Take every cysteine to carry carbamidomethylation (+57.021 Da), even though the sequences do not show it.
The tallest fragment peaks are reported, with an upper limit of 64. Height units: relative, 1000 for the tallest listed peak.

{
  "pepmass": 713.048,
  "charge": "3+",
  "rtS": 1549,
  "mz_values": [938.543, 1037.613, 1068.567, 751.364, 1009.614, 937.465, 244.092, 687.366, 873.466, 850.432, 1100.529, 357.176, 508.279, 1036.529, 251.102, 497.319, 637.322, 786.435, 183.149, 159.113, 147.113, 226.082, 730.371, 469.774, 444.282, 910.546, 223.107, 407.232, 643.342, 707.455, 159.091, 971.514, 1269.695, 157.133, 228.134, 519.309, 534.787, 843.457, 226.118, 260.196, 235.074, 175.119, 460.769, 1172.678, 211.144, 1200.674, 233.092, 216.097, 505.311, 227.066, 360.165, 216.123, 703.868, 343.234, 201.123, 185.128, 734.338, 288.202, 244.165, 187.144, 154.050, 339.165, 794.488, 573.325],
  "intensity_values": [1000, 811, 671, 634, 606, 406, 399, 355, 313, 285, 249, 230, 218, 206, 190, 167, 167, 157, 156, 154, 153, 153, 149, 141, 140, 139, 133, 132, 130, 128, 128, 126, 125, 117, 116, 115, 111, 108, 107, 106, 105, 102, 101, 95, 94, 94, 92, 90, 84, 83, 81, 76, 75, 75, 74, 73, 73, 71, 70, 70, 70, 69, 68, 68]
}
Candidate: GGLLRPISSGVYSVNETM[+15.9949]LK - 0.99
Modifications: oxidation on M18 | Molecular formula: C93H157N25O30S | Calculated monoisotopic mass: 2136.1249 Da | Bonds covered: 14 of 19 | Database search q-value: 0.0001 | Source protein: Probable butyrate kinase (buk, B5Y8N2) | Protein positions: 76-95 | Neutral mass: 2136.122 Da
Ions assigned: 147.113 y1; 183.149 internal PI-28; 201.123 internal IS; 211.144 internal PI; 216.097 internal NE-28; 223.107 internal YS-28; 226.082 internal NE-18; 228.134 b3; 233.092 internal YS-18; 244.092 internal NE; 251.102 internal YS; 260.196 y2; 343.234 y3-64; 407.232 y3; 444.282 y4-64; 460.769 b10-18^2; 469.774 b10^2; 497.319 b5; 508.279 y4; 519.309 b11^2; 573.325 y5-64; 637.322 y5; 687.366 y6-64; 707.455 b7; 734.338 y6-17; 751.364 y6; 786.435 y7-64; 794.488 b8; 850.432 y7; 873.466 y8-64; 910.546 a10; 937.465 y8; 938.543 b10; 1009.614 a11; 1036.529 y9-64; 1037.613 b11; 1100.529 y9; 1172.678 a12; 1200.674 b12; 1269.695 b13-18

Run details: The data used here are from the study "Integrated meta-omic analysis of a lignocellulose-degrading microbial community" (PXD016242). Experimental condition: organism: SEM1b microbial consortium (Ruminiclostridium thermocellum, Coprothermobacter proteolyticus, Methanothermobacter thermautotrophicus and others); material: cells from culture; medium: spruce cellulose medium; time: 13 h. Proteins were cut into peptides with trypsin. Fragmentation was carried out by HCD, with Q Exactive as the instrument.